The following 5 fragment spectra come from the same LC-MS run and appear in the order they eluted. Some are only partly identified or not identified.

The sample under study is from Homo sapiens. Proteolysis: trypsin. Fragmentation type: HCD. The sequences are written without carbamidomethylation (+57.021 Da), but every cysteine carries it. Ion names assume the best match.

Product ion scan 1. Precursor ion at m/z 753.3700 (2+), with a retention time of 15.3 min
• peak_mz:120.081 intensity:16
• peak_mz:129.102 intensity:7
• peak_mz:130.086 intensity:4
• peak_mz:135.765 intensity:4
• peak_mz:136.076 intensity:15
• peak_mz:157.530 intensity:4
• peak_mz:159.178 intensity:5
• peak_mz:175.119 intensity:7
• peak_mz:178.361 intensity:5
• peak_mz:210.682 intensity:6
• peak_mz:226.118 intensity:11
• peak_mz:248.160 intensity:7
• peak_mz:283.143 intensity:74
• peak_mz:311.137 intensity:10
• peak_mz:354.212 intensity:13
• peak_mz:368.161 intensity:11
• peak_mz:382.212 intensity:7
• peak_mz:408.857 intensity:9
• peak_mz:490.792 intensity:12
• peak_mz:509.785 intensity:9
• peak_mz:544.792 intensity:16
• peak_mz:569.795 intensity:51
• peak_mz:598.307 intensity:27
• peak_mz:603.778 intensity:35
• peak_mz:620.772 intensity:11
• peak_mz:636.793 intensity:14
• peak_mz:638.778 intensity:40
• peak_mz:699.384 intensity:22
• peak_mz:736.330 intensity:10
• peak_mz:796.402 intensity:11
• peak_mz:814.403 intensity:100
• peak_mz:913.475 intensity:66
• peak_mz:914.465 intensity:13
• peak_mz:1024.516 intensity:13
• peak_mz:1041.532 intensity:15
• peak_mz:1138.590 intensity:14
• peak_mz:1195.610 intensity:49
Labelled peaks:
mz,ion
120.081,immonium F
129.102,y1-H2O
130.086,y1-NH3
136.076,immonium Y
226.118,internal-PQ
248.160,y2
283.143,a2
311.137,b2
368.161,b3
382.212,internal-GPQV
569.795,y10^2
598.307,y11^2
699.384,y6
796.402,y7-H2O
814.403,y7
913.475,y8
1024.516,y9-NH3
1041.532,y9
1138.590,y10
1195.610,y11
Top candidate: FYGPQVN[Deamidated]NISHTK
Reliability: fairly confident, 95%
Order taken from the database: F1-Y2, N8-H11, T12-K13

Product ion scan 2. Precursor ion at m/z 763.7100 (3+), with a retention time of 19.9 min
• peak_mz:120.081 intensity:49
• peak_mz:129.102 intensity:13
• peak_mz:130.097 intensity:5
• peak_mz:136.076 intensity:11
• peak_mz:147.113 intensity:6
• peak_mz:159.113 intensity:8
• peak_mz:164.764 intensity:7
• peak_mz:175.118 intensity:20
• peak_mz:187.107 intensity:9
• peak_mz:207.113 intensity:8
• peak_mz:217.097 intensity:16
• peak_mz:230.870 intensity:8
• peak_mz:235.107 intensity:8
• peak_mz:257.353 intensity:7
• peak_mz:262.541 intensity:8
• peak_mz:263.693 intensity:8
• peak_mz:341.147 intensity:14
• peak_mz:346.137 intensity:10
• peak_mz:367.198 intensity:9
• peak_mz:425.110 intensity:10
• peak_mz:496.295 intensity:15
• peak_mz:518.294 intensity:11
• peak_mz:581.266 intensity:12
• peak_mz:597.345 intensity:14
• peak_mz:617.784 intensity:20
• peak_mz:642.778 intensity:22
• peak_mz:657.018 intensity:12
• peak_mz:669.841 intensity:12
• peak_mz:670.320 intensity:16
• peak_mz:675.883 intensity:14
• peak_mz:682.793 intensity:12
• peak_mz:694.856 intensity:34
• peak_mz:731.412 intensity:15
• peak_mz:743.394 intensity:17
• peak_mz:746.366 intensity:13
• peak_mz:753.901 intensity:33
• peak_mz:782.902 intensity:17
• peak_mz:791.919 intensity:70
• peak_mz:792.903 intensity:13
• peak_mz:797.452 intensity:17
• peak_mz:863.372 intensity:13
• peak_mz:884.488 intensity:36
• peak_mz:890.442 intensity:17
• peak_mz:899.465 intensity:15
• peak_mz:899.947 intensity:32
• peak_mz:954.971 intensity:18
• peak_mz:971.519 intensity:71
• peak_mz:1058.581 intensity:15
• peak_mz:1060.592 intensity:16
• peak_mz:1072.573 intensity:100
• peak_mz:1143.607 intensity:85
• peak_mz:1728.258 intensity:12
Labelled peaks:
mz,ion
120.081,immonium F
175.118,y1
207.113,a2
217.097,b2-H2O
235.107,b2
341.147,internal-PQN[Deamidated]
346.137,b3-H2O
496.295,y4
597.345,y5
743.394,y14^2
782.902,y15-H2O^2
791.919,y15^2
797.452,y7
884.488,y8
890.442,y18-H2O^2
899.465,y18^2
954.971,y19-NH3^2
971.519,y9
1072.573,y10
1143.607,y11
Top candidate: FSEQGGTPQN[Deamidated]VATSSSLTAHLR
Reliability: tentative, 50%
Alternatives: FSEQGGTPQ[Deamidated]NVATSSSLTAHLR (tentative, 50%)
The doubt is over which residue is modified.

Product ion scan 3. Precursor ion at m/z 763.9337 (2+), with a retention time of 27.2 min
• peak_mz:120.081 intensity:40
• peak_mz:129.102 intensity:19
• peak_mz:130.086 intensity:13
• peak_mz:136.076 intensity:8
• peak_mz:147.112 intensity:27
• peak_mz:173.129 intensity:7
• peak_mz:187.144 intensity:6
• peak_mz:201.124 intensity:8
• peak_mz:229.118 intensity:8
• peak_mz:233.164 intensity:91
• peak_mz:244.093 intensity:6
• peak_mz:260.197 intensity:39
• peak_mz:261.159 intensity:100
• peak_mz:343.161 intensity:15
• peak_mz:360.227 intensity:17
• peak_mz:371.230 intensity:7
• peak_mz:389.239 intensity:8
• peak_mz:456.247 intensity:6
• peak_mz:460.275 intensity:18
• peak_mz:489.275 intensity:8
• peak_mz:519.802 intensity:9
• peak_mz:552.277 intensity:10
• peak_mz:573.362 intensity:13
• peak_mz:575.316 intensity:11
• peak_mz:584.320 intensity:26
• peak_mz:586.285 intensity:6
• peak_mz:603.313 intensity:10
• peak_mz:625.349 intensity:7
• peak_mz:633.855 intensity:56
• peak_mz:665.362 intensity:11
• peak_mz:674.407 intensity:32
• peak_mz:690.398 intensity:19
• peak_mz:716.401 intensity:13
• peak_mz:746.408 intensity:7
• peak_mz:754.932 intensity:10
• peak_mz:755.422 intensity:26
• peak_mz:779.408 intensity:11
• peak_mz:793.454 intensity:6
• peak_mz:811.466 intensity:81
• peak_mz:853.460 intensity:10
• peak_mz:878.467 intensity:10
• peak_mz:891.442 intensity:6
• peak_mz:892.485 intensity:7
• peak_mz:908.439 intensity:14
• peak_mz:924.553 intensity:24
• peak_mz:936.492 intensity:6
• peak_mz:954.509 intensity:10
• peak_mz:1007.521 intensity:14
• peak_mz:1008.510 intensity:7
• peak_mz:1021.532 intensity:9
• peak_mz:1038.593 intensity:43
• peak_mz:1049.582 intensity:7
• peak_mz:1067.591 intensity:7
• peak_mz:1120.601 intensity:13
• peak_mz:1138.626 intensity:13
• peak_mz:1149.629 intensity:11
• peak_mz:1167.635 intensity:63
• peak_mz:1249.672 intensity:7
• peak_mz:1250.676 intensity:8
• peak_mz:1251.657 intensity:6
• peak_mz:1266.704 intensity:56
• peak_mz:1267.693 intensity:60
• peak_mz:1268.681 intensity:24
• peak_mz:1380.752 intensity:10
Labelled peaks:
mz,ion
120.081,immonium F
129.102,y1-H2O
130.086,y1-NH3
147.112,y1
201.124,internal-VQ[Deamidated]-CO
229.118,internal-VQ[Deamidated]
233.164,a2
244.093,internal-Q[Deamidated]N
260.197,y2
261.159,b2
343.161,internal-VQ[Deamidated]N
360.227,b3
371.230,y3-H2O
389.239,y3
456.247,internal-LVQ[Deamidated]N
460.275,y4
489.275,b4
519.802,y9^2
573.362,y5
575.316,y10-H2O^2
584.320,y10^2
586.285,b5-NH3
603.313,b5
625.349,y11-NH3^2
633.855,y11^2
674.407,y6
690.398,y12^2
716.401,b6
754.932,precursor-H2O^2
755.422,precursor-NH3^2
793.454,y7-H2O
811.466,y7
853.460,b7
924.553,y8
936.492,b8-H2O
954.509,b8
1038.593,y9
1049.582,b9-H2O
1067.591,b9
1120.601,b10-H2O
1138.626,b10
1149.629,y10-H2O
1167.635,y10
1249.672,b11-H2O
1250.676,b11-H2O 13C
1266.704,y11
1380.752,b12
Top candidate: FLVQ[Deamidated]NIHTLAELK
Reliability: confident, 99%
Order taken from the database: none

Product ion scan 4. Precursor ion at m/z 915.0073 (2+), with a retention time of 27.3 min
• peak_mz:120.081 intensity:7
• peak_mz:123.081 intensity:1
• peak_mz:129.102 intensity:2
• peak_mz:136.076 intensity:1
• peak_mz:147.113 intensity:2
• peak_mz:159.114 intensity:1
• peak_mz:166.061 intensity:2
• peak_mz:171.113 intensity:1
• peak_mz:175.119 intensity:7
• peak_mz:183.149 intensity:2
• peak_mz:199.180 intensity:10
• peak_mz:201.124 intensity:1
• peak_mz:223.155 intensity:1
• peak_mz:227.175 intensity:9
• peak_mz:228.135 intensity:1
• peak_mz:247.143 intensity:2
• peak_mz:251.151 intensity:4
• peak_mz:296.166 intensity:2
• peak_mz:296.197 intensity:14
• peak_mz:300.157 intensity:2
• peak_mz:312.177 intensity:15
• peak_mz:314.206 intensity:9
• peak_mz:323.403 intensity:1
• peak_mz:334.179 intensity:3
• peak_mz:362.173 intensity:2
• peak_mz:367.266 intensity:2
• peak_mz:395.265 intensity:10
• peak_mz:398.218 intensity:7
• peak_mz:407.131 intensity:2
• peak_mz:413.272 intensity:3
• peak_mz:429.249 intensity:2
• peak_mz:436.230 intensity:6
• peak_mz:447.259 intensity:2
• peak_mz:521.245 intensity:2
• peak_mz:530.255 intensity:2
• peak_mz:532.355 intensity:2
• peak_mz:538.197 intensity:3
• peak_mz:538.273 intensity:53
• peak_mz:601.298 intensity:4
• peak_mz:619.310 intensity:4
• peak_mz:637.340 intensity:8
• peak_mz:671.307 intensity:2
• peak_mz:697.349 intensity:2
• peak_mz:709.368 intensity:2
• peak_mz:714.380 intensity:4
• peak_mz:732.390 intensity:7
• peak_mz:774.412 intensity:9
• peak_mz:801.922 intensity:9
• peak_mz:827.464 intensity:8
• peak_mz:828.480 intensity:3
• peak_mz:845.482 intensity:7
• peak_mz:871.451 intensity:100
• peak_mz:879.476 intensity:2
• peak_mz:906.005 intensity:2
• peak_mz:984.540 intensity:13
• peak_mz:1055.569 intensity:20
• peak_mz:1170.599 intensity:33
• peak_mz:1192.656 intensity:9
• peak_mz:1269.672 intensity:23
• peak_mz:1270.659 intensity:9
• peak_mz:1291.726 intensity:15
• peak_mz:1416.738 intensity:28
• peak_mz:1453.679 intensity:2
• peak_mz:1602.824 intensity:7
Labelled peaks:
mz,ion
120.081,immonium F
175.119,y1
199.180,a2
201.124,internal-IS
227.175,b2
247.143,internal-VF
296.197,b3-H2O
300.157,internal-DAL
312.177,y2
314.206,b3
395.265,b4-H2O
413.272,b4
447.259,internal-ISVF
521.245,y4-NH3
538.273,y4
637.340,y5
801.922,y14^2
827.464,b8-H2O
845.482,b8
871.451,y7
906.005,precursor-H2O^2
984.540,y8
1055.569,y9
1170.599,y10
1192.656,b11
1269.672,y11
1291.726,b12
1416.738,y12
1602.824,y14
Top candidate: IISVFVDALPHVPEHR
Reliability: confident, 99%
Order taken from the database: P10-H11, P13-E14

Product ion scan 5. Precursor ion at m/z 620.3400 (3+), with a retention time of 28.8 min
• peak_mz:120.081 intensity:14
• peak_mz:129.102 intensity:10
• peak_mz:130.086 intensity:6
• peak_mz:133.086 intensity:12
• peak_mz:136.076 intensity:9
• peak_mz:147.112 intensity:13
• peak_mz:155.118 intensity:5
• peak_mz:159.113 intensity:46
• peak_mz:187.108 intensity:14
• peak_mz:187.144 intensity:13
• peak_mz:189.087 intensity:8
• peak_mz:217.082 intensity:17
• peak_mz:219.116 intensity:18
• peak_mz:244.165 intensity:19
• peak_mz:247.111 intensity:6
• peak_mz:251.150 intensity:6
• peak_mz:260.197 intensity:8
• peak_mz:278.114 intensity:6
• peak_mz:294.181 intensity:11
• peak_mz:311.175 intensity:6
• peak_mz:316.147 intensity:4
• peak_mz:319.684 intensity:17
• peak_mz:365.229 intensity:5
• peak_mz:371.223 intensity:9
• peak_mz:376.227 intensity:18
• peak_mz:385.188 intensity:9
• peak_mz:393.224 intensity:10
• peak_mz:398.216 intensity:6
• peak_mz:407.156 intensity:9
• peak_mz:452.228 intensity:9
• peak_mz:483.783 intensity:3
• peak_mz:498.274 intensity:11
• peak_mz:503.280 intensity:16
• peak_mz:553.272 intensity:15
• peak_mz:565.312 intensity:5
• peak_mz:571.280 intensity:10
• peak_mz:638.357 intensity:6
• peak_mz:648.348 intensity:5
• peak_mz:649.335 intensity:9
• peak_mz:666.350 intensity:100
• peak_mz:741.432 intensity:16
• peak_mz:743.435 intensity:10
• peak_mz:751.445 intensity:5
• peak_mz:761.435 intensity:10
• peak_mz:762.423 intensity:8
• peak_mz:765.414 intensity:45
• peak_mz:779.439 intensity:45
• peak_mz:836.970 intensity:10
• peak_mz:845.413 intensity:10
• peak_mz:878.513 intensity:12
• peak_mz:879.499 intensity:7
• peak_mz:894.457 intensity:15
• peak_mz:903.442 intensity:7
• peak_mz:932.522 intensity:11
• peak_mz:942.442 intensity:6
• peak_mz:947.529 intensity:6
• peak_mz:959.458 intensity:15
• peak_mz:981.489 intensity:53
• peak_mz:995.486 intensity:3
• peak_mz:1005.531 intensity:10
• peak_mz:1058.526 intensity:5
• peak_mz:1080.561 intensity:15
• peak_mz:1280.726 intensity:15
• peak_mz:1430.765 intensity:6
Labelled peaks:
mz,ion
129.102,y1-H2O
130.086,y1-NH3
136.076,immonium Y
147.112,y1
159.113,internal-VS-CO
187.108,internal-VS
187.144,a2
189.087,internal-SE-CO
217.082,internal-SE
260.197,y2
407.156,internal-YN[Deamidated]Q
452.228,internal-LSHN
503.280,y4
553.272,b5
638.357,a6
648.348,b6-H2O
649.335,b6-NH3
666.350,b6
751.445,a7
761.435,b7-H2O
762.423,b7-NH3
765.414,y6
779.439,b7
878.513,b8
894.457,y7
947.529,b9-H2O
981.489,y8
1080.561,y9
Top candidate: TLSHNLLVSEVYN[Deamidated]QLK
Reliability: tentative, 55%
Alternatives: TLSHNLLVSEVYNQ[Deamidated]LK (doubtful, 30%)
The doubt is over which residue is modified.